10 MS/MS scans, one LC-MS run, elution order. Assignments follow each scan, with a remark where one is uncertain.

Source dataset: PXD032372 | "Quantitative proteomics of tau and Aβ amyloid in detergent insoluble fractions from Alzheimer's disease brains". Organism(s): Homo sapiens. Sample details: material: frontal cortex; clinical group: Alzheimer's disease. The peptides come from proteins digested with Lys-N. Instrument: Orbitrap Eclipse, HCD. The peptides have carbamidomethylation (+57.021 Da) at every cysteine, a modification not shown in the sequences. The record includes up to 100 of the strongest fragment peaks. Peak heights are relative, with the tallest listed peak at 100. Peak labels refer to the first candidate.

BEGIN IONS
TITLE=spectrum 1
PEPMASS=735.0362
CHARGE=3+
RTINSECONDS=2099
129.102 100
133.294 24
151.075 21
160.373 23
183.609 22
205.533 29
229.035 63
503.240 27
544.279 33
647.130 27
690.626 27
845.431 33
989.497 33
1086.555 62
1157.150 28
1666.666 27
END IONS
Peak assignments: 989.497 (y10), 1086.555 (y11 +P), 845.431 (b9), 183.609 (b4-H2O^2+)
Shortlist:
* KSPASTSSVNGTPGSQLSTPRSG - 0.60
* something unlisted - 0.40

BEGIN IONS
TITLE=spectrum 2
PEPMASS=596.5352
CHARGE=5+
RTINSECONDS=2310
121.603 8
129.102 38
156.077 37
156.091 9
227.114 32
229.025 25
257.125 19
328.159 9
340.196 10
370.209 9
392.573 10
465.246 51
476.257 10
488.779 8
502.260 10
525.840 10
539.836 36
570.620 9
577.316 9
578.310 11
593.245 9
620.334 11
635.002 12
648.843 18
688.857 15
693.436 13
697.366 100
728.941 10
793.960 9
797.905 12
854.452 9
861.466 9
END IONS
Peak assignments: 620.334 (y11^2+), 648.843 (y12^2+ +G), 697.366 (y13^2+ +P), 465.246 (y13^3+), 539.836 (b11^2+), 392.573 (b12^3+ +P), 693.436 (b14^2+ +PL), 728.941 (b15^2+ +A), 688.857 (y13-NH3^2+)
Shortlist:
* KPVSAVKPTVAPPLAEPGAGKGLRSEHRE - 0.90
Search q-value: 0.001 | Order not fixed by the main ion series: K1-A11, P13-L14, A19-E29

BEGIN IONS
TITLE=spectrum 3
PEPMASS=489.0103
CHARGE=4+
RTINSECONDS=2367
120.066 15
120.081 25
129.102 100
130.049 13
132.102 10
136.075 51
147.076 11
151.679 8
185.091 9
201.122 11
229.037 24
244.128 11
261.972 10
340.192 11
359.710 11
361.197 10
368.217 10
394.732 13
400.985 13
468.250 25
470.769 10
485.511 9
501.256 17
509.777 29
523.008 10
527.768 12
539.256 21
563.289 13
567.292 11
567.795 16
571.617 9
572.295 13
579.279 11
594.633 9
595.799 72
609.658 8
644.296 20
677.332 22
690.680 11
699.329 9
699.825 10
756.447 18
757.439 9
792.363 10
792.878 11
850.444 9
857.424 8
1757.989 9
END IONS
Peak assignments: 132.102 (y1 +L), 394.732 (y6^2+), 509.777 (y8^2+ +TE), 340.192 (y8^3+), 567.292 (y9^2+ +D), 595.799 (y10^2+ +G), 677.332 (y11^2+ +Y), 792.363 (y13^2+ +ET), 468.250 (b8^2+), 501.256 (y8-NH3^2+), 136.075 (Y immonium), 567.795 (y9^2+ iso1)
Shortlist:
* KIKETYGDTEAICRRL - 0.90
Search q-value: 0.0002 | Order not fixed by the main ion series: K1-K3, E4-T5, T9-E10, A11-R15

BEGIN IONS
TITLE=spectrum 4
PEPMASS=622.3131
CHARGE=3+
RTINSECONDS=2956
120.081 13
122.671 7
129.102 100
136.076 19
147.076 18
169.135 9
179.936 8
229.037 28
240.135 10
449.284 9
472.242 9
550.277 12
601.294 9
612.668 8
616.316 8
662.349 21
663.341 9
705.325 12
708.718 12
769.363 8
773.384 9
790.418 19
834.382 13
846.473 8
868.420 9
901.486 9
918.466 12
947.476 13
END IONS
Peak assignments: 147.076 (y1 +Q), 834.382 (y7), 662.349 (b5), 918.466 (b7 +QQ), 240.135 (b2-NH3), 120.081 (b2-H2O^2+), 773.384 (b6-NH3), 616.316 (parent-H2O^3+), 472.242 (int(DDKL)), 136.076 (Y immonium)
Shortlist:
* KQLEYQQLEDDKLSQ - 0.90
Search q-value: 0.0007 | Order not fixed by the main ion series: K1-Y5, E9-S14

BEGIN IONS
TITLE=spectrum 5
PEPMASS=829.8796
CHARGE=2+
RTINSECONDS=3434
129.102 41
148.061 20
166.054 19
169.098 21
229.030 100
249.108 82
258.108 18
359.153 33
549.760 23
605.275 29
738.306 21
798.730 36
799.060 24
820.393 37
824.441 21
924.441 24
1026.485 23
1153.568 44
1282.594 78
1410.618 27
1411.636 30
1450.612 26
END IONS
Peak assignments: 148.061 (y1 +E), 249.108 (y2 +T), 924.441 (b8), 1153.568 (b10 +TQ), 1282.594 (b11 +E), 359.153 (y3-H2O)
Shortlist:
* [+42.0106]-AAPEERDLTQEQTE - 0.90
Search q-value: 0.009 | Order not fixed by the main ion series: A1-L8, T9-Q10

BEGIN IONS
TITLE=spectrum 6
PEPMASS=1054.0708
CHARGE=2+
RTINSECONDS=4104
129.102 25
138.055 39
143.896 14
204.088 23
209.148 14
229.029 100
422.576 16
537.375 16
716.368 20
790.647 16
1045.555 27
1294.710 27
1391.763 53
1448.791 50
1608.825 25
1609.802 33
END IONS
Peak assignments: 1294.710 (y13), 1391.763 (y14 +P), 1448.791 (y15 +G), 1608.825 (y16 +C), 716.368 (b7), 1045.555 (parent-NH3^2+)
Shortlist:
* KGTVLCGPPPAVENASLIGAR - 0.60
* something unlisted - 0.40

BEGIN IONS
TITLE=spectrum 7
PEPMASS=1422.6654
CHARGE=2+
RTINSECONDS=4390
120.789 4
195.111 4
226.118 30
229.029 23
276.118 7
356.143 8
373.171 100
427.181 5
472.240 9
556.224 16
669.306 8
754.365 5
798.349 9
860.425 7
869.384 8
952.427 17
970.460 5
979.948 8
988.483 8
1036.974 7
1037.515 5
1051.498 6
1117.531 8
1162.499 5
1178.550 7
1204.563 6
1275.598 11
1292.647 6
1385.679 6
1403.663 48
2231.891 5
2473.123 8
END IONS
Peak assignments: 276.118 (y2 +QE), 373.171 (y3 +P), 472.240 (y4 +V), 860.425 (b8), 988.483 (b10 +GA), 1117.531 (b11 +E), 1204.563 (b12 +S), 1275.598 (b13 +A), 1403.663 (b14 +Q), 979.948 (b19^2+), 356.143 (y3-NH3), 1178.550 (b23-NH3^2+), 226.118 (int(QP)), 427.181 (int(PEAE)), 556.224 (int(PEAEE)), 669.306 (int(PEAEEL))
Shortlist:
* KIGTETTEGAESAQPEAEELEATVPQE - 0.90
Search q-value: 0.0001 | Order not fixed by the main ion series: K1-E8, G9-A10, P15-E19, L20-T23, Q26-E27

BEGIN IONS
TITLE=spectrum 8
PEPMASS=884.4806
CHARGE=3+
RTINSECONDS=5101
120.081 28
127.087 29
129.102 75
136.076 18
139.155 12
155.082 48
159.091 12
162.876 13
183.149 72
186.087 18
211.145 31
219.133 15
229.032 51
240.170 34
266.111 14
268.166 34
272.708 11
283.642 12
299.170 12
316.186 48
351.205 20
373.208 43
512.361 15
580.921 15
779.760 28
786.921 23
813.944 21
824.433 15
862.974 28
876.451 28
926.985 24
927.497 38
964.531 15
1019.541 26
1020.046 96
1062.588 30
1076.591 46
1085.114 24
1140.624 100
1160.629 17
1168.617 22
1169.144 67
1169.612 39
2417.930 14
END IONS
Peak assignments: 219.133 (y2 +IS), 316.186 (y3 +P), 373.208 (y4 +G), 927.497 (y9), 862.974 (b16^2+), 1019.541 (b19^2+ +QGQ), 1168.617 (b22^2+ +LQG), 159.091 (W immonium)
Shortlist:
* KLGLVGWVQNTDRGTVQGQLQGPIS - 0.60
* something unlisted - 0.40

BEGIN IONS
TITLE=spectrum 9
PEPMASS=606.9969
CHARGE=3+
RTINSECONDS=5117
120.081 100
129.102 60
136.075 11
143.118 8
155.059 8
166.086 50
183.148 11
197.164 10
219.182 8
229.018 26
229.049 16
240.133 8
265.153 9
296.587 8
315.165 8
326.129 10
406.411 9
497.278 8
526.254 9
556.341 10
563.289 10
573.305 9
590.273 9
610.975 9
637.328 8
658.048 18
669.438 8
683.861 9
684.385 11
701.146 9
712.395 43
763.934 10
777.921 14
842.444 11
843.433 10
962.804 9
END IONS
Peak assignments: 166.086 (y1 +F), 265.153 (y2 +V), 590.273 (y5 +HGM), 556.341 (b6), 712.395 (b15^2+), 777.921 (b16^2+ +M), 315.165 (int(LGSG)), 326.129 (int(HGM)), 120.081 (F immonium)
Shortlist:
* KILGSGISSSSVLHGMVF - 0.90
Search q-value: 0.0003 | Order not fixed by the main ion series: K1-G6, I7-L13, H14-G15

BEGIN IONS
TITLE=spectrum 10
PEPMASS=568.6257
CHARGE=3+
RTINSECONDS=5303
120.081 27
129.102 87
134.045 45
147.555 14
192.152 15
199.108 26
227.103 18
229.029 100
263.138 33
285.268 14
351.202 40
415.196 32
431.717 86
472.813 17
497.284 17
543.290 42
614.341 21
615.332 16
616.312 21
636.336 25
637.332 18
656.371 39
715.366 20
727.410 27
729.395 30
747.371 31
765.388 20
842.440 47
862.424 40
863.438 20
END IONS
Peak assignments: 134.045 (y1 +D), 636.336 (y6), 765.388 (y7 +E), 862.424 (y8 +P), 431.717 (y8^2+), 543.290 (b4), 656.371 (b5 +L), 727.410 (b6 +A), 842.440 (b7 +D), 747.371 (y7-H2O), 199.108 (int(PE-CO)), 227.103 (int(PE)), 415.196 (int(IWD)), 120.081 (F immonium)
Shortlist:
* KIWDLADPEGKGFLD - 0.99
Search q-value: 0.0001 | Order not fixed by the main ion series: K1-D4, G10-L14